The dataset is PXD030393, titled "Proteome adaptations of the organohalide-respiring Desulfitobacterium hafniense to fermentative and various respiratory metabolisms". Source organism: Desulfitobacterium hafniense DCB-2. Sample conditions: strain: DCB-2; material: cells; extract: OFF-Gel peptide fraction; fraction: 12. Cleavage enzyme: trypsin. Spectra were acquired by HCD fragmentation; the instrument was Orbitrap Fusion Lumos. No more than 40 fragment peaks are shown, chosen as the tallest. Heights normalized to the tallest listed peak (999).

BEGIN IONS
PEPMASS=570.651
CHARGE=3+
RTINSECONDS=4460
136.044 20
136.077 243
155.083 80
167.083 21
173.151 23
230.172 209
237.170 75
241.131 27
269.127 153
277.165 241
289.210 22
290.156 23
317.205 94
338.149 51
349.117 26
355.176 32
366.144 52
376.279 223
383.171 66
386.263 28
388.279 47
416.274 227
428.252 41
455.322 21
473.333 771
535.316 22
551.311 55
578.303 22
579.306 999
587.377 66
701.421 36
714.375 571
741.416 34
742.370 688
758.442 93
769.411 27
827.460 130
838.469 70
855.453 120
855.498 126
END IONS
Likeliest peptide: (tmt)-SVM(diox)YIPGNNPK(tmt) (high)
Modified residues: a TMT 6/10/11-plex tag on the N-terminus, dioxidation on M3 and a TMT 6/10/11-plex tag on K11 | Formula: C70[13C]8H126N16[15N]2O22S | Intensity explained: 90% | Bonds covered: 10 of 10 | Protein match: Citryl-CoA lyase (Dhaf_3086, B8G048) | Position in protein: 6-16 | Taxon: Desulfitobacterium hafniense | Observed mass: 1708.931 Da
Annotated peaks: 136.077 = Y immonium; 155.083 = internal PG; 230.172 = cleaved tag; 237.170 = y2 2+; 269.127 = internal PGN; 289.210 = a1; 317.205 = b1; 376.279 = y1; 383.171 = internal PGNN; 388.279 = a2; 416.274 = b2; 428.252 = y6 2+; 455.322 = y2-H2O; 473.333 = y2; 551.311 = a3; 579.306 = b3; 587.377 = y3; 701.421 = y4; 714.375 = a4; 741.416 = y5-NH3; 742.370 = b4; 758.442 = y5; 827.460 = a5; 838.469 = y6-NH3; 855.453 = b5; 855.498 = y6